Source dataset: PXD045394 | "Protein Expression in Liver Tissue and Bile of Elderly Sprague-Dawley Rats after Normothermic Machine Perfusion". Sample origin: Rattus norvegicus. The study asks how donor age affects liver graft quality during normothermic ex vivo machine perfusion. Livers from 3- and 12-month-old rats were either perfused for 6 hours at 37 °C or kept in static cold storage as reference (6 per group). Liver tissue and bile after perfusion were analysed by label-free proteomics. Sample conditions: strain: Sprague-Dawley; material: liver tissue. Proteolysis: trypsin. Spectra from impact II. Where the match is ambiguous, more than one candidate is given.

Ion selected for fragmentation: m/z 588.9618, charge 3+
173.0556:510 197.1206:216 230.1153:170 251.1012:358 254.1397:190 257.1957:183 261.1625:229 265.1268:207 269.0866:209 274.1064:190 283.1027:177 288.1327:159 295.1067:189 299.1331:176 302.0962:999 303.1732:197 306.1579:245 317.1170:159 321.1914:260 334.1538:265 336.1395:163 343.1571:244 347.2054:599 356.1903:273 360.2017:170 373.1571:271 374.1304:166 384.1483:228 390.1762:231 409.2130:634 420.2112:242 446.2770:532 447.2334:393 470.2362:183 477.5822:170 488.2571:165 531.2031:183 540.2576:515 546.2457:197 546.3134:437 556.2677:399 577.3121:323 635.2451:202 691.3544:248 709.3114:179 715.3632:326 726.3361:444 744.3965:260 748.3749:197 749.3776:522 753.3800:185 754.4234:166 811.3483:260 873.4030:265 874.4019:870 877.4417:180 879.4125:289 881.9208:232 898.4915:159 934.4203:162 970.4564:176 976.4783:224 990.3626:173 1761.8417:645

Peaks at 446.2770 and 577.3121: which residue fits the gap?
The gap comes to 131.0351. The residue that fits is methionine (M), residue mass 131.0405.

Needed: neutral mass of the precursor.
The m/z less the proton mass (1.00728), all multiplied by 3, is 1763.864 Da.

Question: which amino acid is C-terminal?
Residue: arginine (R).

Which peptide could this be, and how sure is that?
1. FWLVVNEEGNMVTAR (99%)

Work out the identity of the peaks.
y3+ (347.2054) | y4+ (446.2770) | y5+ (577.3121) | y6+ (691.3544) | y7+ (748.3749) | b2+ (334.1538) | b3+ (447.2334) | b4+ (546.3134) | a2+ (306.1579)